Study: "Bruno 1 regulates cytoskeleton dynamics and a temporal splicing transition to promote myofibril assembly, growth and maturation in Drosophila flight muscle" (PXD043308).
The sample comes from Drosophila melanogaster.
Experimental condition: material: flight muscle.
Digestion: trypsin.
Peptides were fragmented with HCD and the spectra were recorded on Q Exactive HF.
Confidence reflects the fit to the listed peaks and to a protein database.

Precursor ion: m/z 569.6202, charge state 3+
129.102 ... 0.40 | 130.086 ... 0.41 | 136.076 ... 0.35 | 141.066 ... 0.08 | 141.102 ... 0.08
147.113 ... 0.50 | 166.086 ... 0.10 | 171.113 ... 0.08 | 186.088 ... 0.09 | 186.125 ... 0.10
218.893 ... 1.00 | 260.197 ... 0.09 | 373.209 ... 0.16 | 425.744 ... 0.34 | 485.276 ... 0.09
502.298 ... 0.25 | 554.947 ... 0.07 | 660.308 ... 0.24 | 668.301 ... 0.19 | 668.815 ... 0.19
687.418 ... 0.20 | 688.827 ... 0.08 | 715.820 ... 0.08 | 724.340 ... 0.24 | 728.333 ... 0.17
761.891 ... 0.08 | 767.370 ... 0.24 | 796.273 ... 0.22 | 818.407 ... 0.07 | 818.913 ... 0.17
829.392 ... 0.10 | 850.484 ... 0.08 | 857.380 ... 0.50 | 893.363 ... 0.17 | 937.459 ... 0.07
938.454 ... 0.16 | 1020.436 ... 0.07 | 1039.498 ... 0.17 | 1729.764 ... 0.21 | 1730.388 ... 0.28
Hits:
  ANQREEEYK[+57.0215]NQIK - very likely, 90%
Theoretical neutral mass: 1705.8384 Da
Error: +0.2 ppm
Precursor neutral mass: 1705.839 Da
Fragment assignments:
mz,ion
129.10,y1-H2O
130.09,y1-NH3
136.08,immonium Y
147.11,y1
186.09,b2
260.20,y2
425.74,y6^2
485.28,y4-NH3
502.30,y4
660.31,b10^2
687.42,y5
715.82,b11-NH3^2
724.34,b11^2
728.33,b6
818.41,y12^2
850.48,y6
857.38,b7
1020.44,b8